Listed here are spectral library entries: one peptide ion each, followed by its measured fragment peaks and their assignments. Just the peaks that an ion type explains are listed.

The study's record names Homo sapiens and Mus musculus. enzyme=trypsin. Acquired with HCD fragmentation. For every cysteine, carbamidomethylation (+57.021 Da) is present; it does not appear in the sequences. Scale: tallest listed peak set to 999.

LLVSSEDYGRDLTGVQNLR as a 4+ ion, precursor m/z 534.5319
```
136.0753 (279) [imm Y],
158.0923 (59) [y1-NH3],
159.1133 (103) [internal VS-CO],
169.0968 (54) [internal VS-H2O],
175.1189 (285) [y1],
185.1651 (109) [internal LV-CO],
187.1078 (98) [internal VS],
197.1291 (60) [internal LT-H2O],
199.1803 (836) [a2],
213.1598 (54) [internal LV],
215.1398 (129) [internal LT],
217.0804 (61) [internal SE],
227.1753 (720) [b2],
288.2029 (95) [y2],
326.2438 (92) [b3],
402.2454 (373) [y3],
512.2943 (92) [y4-H2O],
513.2776 (245) [y4-NH3],
530.3043 (999) [y4],
614.8400 (187) [y11 2+],
629.3705 (70) [y5],
686.3920 (240) [y6],
696.3707 (321) [y12 2+],
744.3779 (55) [b7],
818.4081 (165) [y14 2+],
853.4162 (74) [y15-NH3 2+],
861.9272 (413) [y15 2+],
896.4354 (88) [y16-H2O 2+],
905.4391 (563) [y16 2+],
1235.5944 (53) [b11]
```
Chance of being right: 99%

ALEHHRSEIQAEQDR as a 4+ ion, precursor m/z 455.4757
```
110.0714 (277) [imm H],
157.1335 (176) [a2],
158.0933 (50) [y1-NH3],
175.1184 (441) [y1],
183.0763 (61) [internal AE-H2O],
185.1289 (76) [b2],
201.0871 (73) [internal AE],
239.1129 (69) [internal EH-CO],
267.1084 (51) [internal EH],
290.1444 (220) [y2],
401.1746 (253) [y3-NH3],
418.2044 (724) [y3],
471.7304 (103) [b8-H2O 2+],
480.7355 (999) [b8 2+],
529.2329 (228) [y4-H2O],
537.2772 (715) [b9 2+],
547.2435 (330) [y4],
592.7993 (61) [b10-NH3 2+],
600.2734 (80) [y5-H2O],
601.3078 (615) [b10 2+],
618.2881 (293) [y5],
628.3143 (103) [b11-NH3 2+],
636.8254 (157) [b11 2+],
960.4675 (93) [b8],
1073.5393 (74) [b9]
```
Chance of being right: 99%

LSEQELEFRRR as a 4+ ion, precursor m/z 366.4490
```
120.0806 (202) [imm F],
173.1286 (176) [a2],
175.1185 (600) [y1],
201.1226 (349) [b2],
309.1848 (135) [y4-NH3 2+],
317.6970 (152) [y4 2+],
382.2198 (214) [y5 2+],
430.2495 (183) [y6-NH3 2+],
438.7610 (391) [y6 2+],
450.5710 (149) [y10 3+],
494.2771 (190) [y7-H2O 2+],
494.7714 (223) [y7-NH3 2+],
500.2321 (131) [internal EQEL],
503.2798 (628) [y7 2+],
558.3087 (231) [y8-H2O 2+],
558.7993 (993) [y8-NH3 2+],
567.3112 (999) [y8 2+],
622.8314 (107) [y9-H2O 2+],
623.3252 (119) [y9-NH3 2+],
631.8331 (119) [y9 2+]
```
Chance of being right: 99%